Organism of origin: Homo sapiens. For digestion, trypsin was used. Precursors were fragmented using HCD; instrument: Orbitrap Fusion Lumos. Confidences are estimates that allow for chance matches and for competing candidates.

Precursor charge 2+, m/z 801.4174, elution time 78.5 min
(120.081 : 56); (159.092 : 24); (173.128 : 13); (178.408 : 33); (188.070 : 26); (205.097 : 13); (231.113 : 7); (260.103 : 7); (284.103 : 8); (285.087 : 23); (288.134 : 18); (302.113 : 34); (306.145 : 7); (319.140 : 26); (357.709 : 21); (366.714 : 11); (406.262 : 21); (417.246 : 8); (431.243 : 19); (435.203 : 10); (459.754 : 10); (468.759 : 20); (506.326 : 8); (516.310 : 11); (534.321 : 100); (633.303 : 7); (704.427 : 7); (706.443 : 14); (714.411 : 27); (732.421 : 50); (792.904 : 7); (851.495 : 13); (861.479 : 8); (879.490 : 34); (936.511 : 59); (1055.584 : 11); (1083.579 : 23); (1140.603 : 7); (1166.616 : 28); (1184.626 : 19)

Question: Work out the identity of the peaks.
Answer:
mz,ion
205.097,y1 +W
319.140,y2 +N
406.262,b1 +(+304.21)-T
534.321,b2 +Q
732.421,b4 +PT
879.490,b5 +F
936.511,b6 +G
1083.579,b7 +F
1184.626,b8 +T
302.113,y2-17
516.310,b2-18
714.411,b4-18
861.479,b5-18
1166.616,b8-18
506.326,a2
704.427,a4
851.495,a5
1055.584,a7
792.904,prec-17^2+
288.134,int. TFG-18
306.145,int. TFG
120.081,F immonium
159.092,W immonium

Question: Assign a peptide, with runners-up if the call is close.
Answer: (+304.21)-TQPTFGFTVNW
Estimated probability: 99%

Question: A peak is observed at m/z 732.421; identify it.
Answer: It is b4 at m/z 732.421: the first 4 residues (TQPT), charge 1+.

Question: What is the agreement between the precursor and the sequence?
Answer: m/z calculated: 801.4178. Resulting error: -0.5 ppm.

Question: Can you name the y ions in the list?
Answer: y1 and y2.